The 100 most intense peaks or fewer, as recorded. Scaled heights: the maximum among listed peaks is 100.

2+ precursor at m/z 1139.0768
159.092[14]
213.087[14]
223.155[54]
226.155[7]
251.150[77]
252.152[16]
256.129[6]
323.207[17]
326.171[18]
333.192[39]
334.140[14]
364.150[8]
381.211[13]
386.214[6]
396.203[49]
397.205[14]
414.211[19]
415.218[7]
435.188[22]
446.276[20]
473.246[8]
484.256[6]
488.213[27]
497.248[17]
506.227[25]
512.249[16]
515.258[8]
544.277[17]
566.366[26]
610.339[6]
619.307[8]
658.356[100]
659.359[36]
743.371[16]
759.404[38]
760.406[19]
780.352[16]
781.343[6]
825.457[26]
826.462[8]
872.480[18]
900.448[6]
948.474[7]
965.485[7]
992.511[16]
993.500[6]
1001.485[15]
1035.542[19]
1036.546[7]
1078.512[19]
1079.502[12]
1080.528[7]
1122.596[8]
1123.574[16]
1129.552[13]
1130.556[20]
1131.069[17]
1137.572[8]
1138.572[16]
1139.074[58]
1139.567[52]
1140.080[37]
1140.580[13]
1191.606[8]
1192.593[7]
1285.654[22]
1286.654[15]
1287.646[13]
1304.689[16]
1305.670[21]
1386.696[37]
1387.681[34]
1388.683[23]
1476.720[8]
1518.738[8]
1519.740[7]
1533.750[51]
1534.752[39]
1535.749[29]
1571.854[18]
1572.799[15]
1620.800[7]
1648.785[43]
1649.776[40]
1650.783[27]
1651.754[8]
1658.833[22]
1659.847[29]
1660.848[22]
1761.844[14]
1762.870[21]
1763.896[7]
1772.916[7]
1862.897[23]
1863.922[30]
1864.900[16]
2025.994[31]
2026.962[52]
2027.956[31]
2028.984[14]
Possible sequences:
  ATFDAISK[Carbamidomethyl]TYSYLTPDLWK (75%)
  something else (25%)
Assignments: 159.092: W immonium, 326.171: int. PDL, 333.192: y2+, 334.140: int. FDA, 364.150: int. TFD, 435.188: b4+, 446.276: y3+, 488.213: b5-H2O+, 506.227: b5+, 512.249: int. PDLW, 544.277: y4-NH3+, 619.307: b6+, 658.356: y5+, 659.359: y5+ iso1, 759.404: y6+, 760.406: y6+ iso1, 872.480: y7+, 992.511: b9+, 1035.542: y8+, 1036.546: y8+ iso1, 1122.596: y9+, 1130.556: prec-NH3++, 1139.074: prec++, 1139.567: prec++ iso1, 1285.654: y10+, 1286.654: y10+ iso1, 1287.646: y10+ iso2, 1386.696: y11+, 1387.681: b12-H2O+, 1388.683: b12-H2O+ iso1, 1518.738: b13+, 1519.740: b13+ iso1, 1658.833: y13+, 1659.847: y13+ iso1, 1660.848: y13+ iso2

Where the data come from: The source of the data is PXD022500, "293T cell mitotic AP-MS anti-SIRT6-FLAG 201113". This one is from Homo sapiens. Experimental condition: strain: HEK293T; material: cells; treatment: paclitaxel (mitotic arrest); time: mitosis; medium: DMEM with 10% fetal bovine serum; extract: anti-FLAG immunoprecipitation, in-gel digest. Enzymatic digestion was performed using trypsin. Spectra were recorded on Q Exactive HF using HCD fragmentation.